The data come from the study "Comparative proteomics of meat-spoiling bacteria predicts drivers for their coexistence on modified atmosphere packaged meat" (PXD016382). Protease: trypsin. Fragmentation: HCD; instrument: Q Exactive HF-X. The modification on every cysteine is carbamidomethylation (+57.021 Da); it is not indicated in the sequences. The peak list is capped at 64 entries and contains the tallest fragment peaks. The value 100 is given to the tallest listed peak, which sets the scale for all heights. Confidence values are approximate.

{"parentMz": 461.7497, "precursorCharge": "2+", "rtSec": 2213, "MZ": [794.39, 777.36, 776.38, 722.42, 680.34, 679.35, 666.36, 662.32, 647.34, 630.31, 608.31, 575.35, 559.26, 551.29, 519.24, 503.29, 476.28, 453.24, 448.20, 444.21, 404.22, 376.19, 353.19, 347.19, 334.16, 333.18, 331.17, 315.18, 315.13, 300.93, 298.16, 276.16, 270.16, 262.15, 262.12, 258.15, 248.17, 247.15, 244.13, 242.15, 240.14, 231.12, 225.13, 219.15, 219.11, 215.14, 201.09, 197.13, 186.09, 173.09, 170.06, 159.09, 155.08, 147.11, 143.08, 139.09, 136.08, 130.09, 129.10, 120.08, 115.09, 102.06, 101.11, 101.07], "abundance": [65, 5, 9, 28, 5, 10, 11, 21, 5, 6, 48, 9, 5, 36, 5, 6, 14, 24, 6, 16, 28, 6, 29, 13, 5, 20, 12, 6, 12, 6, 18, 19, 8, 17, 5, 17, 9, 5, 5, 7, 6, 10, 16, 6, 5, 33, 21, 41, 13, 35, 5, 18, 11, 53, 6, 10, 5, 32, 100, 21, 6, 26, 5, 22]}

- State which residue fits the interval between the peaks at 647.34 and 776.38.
  gap=129.04; residue=glutamate (E); residue mass=129.04

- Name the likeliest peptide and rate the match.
  KWFNAEK - confident

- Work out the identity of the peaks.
  129.10 (y1-H2O), 794.39 (y6), 147.11 (y1), 608.31 (y5), 130.09 (y1-NH3), 102.06 (immonium E), 453.24 (prec-NH3²⁺), 120.08 (immonium F), 276.16 (y2), 159.09 (immonium W), 298.16 (b2-NH3), 258.15 (y2-H2O), 444.21 (y4-NH3), 347.19 (y3), 776.38 (b6), 630.31 (b5-NH3), 315.18 (b2), 101.11 (a1), 647.34 (b5), 777.36 (y6-NH3), 559.26 (b4-NH3)